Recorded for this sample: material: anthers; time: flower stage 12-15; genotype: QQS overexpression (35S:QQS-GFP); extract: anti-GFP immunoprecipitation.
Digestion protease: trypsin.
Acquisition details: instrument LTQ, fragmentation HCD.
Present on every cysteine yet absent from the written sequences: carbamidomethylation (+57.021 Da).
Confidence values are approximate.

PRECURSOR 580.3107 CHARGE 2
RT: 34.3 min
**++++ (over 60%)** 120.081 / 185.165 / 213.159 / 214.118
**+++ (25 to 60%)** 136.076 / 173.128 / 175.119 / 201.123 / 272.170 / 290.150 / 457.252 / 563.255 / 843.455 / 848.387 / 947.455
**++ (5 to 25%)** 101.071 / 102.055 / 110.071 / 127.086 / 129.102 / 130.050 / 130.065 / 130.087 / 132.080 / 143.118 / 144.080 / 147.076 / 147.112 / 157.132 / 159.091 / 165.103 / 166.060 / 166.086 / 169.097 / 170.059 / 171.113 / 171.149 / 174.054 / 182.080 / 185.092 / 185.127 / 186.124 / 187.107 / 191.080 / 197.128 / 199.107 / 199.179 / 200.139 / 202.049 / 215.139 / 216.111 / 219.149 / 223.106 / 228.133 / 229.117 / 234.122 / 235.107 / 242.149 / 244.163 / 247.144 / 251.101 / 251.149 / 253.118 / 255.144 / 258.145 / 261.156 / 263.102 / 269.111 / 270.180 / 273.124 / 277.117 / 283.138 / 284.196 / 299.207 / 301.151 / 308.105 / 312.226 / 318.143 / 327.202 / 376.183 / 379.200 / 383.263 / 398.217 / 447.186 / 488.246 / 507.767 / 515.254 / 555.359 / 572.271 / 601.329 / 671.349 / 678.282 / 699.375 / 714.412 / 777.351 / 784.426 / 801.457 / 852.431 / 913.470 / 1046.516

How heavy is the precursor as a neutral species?
1158.607 Da, where the mass equals 2 times (m/z − 1.00728).

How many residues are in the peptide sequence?
10 residues.

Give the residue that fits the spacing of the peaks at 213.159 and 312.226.
gap=99.067; residue=valine (V); residue mass=99.068

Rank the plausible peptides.
IVVAVDSWDR
Confidence: very strong

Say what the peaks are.
a2 (185.165), b2 (213.159), y8 (947.455), y1 (175.119), y7 (848.387), y4 (563.255), y6 (777.351), y5 (678.282), b3 (312.226), immonium W (159.091), int. VVA (270.180), y9 (1046.516), b4 (383.263), y9-NH3(2+) (515.254)

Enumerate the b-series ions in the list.
b2, b3 and b4.

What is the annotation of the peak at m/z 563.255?
The ion y4 gives the peak at m/z 563.255; it corresponds to the last 4 residues (SWDR), charge 1+.

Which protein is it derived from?
Exosome complex exonuclease RRP44 homolog A (RRP44A, Q9SHL7), residues 398 to 407; it is shared, with other genes numbering 4.